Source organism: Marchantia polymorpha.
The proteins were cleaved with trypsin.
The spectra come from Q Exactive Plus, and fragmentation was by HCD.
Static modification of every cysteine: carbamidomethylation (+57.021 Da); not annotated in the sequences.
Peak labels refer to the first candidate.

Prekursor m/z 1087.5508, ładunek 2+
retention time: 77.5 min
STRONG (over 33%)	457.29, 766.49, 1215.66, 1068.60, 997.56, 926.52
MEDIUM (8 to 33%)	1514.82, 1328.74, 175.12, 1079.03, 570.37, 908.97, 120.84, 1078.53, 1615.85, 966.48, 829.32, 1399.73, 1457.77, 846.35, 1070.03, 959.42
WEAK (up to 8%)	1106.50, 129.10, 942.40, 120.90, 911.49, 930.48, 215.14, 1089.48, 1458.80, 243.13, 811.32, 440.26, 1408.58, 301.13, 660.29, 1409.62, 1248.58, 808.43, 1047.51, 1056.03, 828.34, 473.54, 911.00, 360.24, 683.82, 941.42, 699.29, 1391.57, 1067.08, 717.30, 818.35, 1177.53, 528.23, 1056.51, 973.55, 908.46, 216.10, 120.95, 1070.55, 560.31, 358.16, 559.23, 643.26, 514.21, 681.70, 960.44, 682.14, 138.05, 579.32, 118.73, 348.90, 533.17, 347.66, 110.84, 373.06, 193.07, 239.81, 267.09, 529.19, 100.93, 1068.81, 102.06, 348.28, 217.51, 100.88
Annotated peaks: {"175.12": "y1", "360.24": "y3", "457.29": "y4", "570.37": "y5", "766.49": "y7", "926.52": "y8", "997.56": "y9", "1068.60": "y10", "1215.66": "y11", "1328.74": "y12", "1457.77": "y13", "1514.82": "y14", "1615.85": "y15", "808.43": "y15 2+", "908.97": "y17 2+", "966.48": "y18 2+", "243.13": "b2", "358.16": "b3", "559.23": "b5", "660.29": "b6", "717.30": "b7", "846.35": "b8", "959.42": "b9", "1106.50": "b10", "1177.53": "b11", "1248.58": "b12", "440.26": "y4-NH3", "643.26": "b6-NH3", "699.29": "b7-H2O", "828.34": "b8-H2O", "829.32": "b8-NH3", "941.42": "b9-H2O", "942.40": "b9-NH3", "1089.48": "b10-NH3", "1391.57": "b13-NH3", "215.14": "a2", "818.35": "a8", "1079.03": "p-NH3 2+", "216.10": "int. NT"}
Hits:
1) LEDSNTGELFAACPVLPGKR	high, 99%
Modified residues: only the fixed ones
Elemental formula: C94H152N26O31S
Mass error: +1.5 ppm
Share of listed intensity explained: 75%
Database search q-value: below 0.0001
From protein: NECAP PHear domain-containing protein (AXG93_4225s1270, A0A176WTF1)
Protein's organism: Marchantia polymorpha
Measured neutral mass: 2173.087 Da